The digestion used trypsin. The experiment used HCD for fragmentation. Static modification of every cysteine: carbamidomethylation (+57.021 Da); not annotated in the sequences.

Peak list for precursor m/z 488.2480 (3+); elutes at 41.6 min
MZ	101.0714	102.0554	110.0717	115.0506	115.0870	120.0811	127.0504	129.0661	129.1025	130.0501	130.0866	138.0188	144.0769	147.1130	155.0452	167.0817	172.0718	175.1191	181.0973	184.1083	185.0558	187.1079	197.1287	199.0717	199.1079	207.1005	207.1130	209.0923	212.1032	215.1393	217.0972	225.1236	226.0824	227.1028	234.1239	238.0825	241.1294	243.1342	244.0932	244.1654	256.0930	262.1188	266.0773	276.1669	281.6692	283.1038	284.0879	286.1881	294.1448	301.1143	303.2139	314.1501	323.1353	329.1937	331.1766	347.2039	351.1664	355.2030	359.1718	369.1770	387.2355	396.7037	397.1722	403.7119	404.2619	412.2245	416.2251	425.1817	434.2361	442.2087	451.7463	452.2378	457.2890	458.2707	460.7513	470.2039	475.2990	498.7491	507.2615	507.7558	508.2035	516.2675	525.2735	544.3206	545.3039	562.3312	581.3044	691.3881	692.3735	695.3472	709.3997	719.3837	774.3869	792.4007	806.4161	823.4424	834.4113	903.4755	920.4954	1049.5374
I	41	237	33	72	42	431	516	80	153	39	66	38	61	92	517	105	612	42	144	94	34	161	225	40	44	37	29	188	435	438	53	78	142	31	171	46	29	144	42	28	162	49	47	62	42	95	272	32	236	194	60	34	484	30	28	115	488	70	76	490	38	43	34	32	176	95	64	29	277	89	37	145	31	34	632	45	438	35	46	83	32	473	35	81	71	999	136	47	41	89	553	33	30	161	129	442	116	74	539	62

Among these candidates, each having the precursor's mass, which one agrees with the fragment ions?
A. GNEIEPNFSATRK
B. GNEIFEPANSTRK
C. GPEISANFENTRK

Answer: A

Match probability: 99%
Annotation: Imm-E = 102.0554, Imm-F = 120.0811, y1-H2O = 129.1025, y1-NH3 = 130.0866, a2 = 144.0769, y1 = 147.1130, b2-NH3 = 155.0452, b2 = 172.0718, PN-CO internal = 184.1083, EP-CO internal = 199.1079, EP-H2O internal = 209.0923, PN internal = 212.1032, EI-CO internal = 215.1393, EI-H2O internal = 225.1236, NE-H2O internal = 226.0824, EP internal = 227.1028, NF-CO internal = 234.1239, EI internal = 243.1342, NE internal = 244.0932, NF internal = 262.1188, y5 2+ = 281.6692, b3-H2O = 283.1038, b3-NH3 = 284.0879, y2-NH3 = 286.1881, b3 = 301.1143, y2 = 303.2139, ATR internal = 329.1937, y6 2+ = 355.2030, PNF internal = 359.1718, y3-NH3 = 387.2355, b4-NH3 = 397.1722, y7-NH3 2+ = 403.7119, y3 = 404.2619, y7 2+ = 412.2245, SATR internal = 416.2251, y8-H2O 2+ = 451.7463, y8-NH3 2+ = 452.2378, y4-H2O = 457.2890, y4-NH3 = 458.2707, y8 2+ = 460.7513, y4 = 475.2990, y9-H2O 2+ = 516.2675, y9 2+ = 525.2735, y5-H2O = 544.3206, y5-NH3 = 545.3039, y5 = 562.3312, y6-H2O = 691.3881, y6-NH3 = 692.3735, y6 = 709.3997, y7-NH3 = 806.4161, y7 = 823.4424, y8-NH3 = 903.4755, y8 = 920.4954, y9 = 1049.5374